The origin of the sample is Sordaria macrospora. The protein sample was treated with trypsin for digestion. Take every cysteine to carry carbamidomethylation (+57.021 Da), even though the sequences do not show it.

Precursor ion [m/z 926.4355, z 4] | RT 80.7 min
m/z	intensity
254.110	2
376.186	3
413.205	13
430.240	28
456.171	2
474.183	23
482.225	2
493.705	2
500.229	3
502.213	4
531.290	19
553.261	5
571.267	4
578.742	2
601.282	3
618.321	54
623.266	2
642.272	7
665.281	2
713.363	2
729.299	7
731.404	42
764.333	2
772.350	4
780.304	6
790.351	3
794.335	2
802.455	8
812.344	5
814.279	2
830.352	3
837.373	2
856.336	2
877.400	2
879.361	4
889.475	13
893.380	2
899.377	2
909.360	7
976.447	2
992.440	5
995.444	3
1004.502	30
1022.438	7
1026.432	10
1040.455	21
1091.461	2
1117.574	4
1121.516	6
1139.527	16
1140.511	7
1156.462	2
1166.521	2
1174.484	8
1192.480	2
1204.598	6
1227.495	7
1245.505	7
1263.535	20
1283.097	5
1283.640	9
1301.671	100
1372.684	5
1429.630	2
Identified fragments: y4 = 430.24; y5 +T = 531.29; y6 +S = 618.32; y7 +I = 731.40; y9 +SA = 889.48; y10 +D = 1004.50; y11 +I = 1117.57; y13 +PS = 1301.67; b3 +LFD = 376.19; b7 = 856.34; b9 +AL = 1040.46; b10 +V = 1139.53; b8-H2O = 909.36; b9-H2O = 1022.44; b10-H2O = 1121.52; int(PSID) = 413.21; int(PSSSD) = 474.18
Likeliest peptide: LFDYSDDALVPSSSDPASTSSSTAPSIDSAISTPASR
Match confidence: very likely
Chemical formula: C156H244N40O64
Backbone bonds with an ion: 12 of 36
Protein: FAM50A/XAP5 C-terminal domain-containing protein (SMACR_09440, A0A8S8ZBQ0)
Residues: 352-388
Taxon: Sordaria macrospora
Residues whose order the peaks leave open: L1-D3, Y4-D7, A8-L9, P11-A24, P25-S26, S29-A30, P34-R37